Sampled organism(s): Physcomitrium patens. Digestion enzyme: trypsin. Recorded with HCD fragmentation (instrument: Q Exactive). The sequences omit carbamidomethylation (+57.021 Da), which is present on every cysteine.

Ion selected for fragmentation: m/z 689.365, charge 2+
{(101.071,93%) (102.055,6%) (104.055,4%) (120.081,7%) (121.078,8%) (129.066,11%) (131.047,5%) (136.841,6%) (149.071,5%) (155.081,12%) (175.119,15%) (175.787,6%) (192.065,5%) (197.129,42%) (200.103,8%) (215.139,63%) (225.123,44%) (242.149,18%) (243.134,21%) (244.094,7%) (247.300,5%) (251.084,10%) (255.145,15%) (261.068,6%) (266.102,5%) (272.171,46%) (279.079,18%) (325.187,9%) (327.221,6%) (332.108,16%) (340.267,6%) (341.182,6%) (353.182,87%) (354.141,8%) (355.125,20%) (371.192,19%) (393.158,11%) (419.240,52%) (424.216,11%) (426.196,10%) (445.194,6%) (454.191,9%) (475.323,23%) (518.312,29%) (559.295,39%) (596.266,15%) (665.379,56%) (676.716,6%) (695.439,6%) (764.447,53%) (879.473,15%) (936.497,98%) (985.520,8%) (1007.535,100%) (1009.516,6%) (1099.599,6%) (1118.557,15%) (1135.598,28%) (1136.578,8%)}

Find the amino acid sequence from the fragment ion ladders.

The neutral mass is 1376.715 Da for the 2+ precursor at m/z 689.365.

With water plus a proton (19.018) as the starting point, the y ladder from the C-terminus reads:
y1 175.119: +156.101 = R
y2 272.171: +97.052 = P
y3 419.240: +147.069 = F
y4 518.312: +99.072 = V
y5 665.379: +147.067 = F
y6 764.447: +99.068 = V
y7 879.473: +115.026 = D
y8 936.497: +57.024 = G
y9 1007.535: +71.038 = A
y10 1135.598: +128.063 = Q
Step from the last y ion to MH+: 242.12 = a gap that could be E + L/I, or K + N

The b ions, taken from the N-terminus, build up from a proton (1.007):
b2 243.134: +242.127 = a gap that could be E + L/I, or K + N
b3 371.192: +128.058 = Q

Reading, N- to C-terminus: (242.127 Da)QAGDVFVFPR (unresolved stretches are given as masses).

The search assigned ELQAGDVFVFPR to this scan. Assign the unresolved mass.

EL weighs 242.127, for the gap of 242.127.
Peptide mass: 1376.709 Da (calculated).

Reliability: 99%
Explained peaks: 1007.535 [y9] | 936.497 [y8] | 101.071 [Imm-Q] | 353.182 [b3-H2O] | 215.139 [a2] | 665.379 [y5] | 764.447 [y6] | 419.240 [y3] | 272.171 [y2] | 225.123 [b2-H2O] | 559.295 [y10-H2O++] | 518.312 [y4] | 1135.598 [y10] | 243.134 [b2] | 371.192 [b3] | 242.149 [internal LQ] | 175.119 [y1] | 596.266 [b6-H2O] | 879.473 [y7] | 255.145 [y2-NH3] | 1118.557 [y10-NH3] | 129.066 [internal AG] | 424.216 [b4-H2O] | 200.103 [internal QA] | 120.081 [Imm-F] | 244.094 [internal AGD] | 102.055 [a1]